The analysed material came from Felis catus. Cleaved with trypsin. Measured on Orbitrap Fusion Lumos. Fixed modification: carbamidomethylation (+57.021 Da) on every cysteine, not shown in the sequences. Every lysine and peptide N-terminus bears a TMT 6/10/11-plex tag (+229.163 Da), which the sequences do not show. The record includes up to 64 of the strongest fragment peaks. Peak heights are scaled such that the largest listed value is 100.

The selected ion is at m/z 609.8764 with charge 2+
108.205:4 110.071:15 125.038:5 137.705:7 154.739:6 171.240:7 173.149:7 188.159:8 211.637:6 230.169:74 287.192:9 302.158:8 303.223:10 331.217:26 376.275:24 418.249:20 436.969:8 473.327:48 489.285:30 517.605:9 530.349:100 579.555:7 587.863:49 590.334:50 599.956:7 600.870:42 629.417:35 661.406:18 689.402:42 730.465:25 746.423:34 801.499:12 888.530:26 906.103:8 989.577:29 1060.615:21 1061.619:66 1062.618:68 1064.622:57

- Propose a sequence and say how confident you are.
  TSATVGPK
ID confidence: secure
Next best: none found

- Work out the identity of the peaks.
  230.169: tag ion | 303.223: a1 | 331.217: b1 | 376.275: y1 | 418.249: b2 | 473.327: y2 | 489.285: b3 | 530.349: y3 | 590.334: b4 | 600.870: precursor-H2O^2+ | 629.417: y4 | 661.406: a5 | 689.402: b5 | 730.465: y5 | 746.423: b6 | 801.499: y6 | 888.530: y7

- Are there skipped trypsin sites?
  Missed cleavages: none.

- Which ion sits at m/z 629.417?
  You are looking at y4 at m/z 629.417, which corresponds to the last 4 residues (VGPK), charge 1+.

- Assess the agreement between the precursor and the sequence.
  The theoretical value, m/z 609.8765, yields a relative error of -0.2 ppm.